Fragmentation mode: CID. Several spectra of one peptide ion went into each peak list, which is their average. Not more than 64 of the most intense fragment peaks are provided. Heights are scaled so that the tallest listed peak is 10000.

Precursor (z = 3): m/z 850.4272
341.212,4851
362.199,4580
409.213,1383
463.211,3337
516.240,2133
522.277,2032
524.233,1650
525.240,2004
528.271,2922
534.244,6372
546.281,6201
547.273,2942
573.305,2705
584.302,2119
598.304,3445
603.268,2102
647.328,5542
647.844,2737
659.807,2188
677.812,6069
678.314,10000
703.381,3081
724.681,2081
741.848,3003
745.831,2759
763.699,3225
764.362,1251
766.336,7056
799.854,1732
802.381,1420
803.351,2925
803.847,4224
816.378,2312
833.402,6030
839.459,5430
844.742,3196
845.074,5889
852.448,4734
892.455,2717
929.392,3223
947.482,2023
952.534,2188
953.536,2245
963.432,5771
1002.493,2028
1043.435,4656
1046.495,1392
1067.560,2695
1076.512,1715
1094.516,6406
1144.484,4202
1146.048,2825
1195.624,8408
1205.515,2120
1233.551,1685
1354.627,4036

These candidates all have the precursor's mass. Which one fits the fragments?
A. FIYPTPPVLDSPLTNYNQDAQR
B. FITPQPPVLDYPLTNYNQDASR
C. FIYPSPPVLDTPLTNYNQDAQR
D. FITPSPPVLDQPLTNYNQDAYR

D, sequence FITPSPPVLDQPLTNYNQDAYR. The matched b and y ions number 0 for A, 2 for B, 0 for C and 17 for D.

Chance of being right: 0.99
Marked peaks: 678.314 y11 2+ isotope | 1195.624 b11 | 766.336 y6 | 1094.516 y19 2+ | 546.281 b5 | 677.812 y11 2+ | 845.074 prec-NH3 3+ isotope | 839.459 b8 | 1043.435 y8 | 362.199 b3 | 1144.484 y9 | 1354.627 y11 | 763.699 y20 3+ | 929.392 y7 | 844.742 prec-NH3 3+ | 741.848 y12 2+ | 528.271 b5-H2O | 1067.560 b10 | 953.536 b9 isotope | 952.534 b9 | 522.277 int(PPVLD) | 1002.493 y17 2+ | 524.233 y4 | 409.213 y3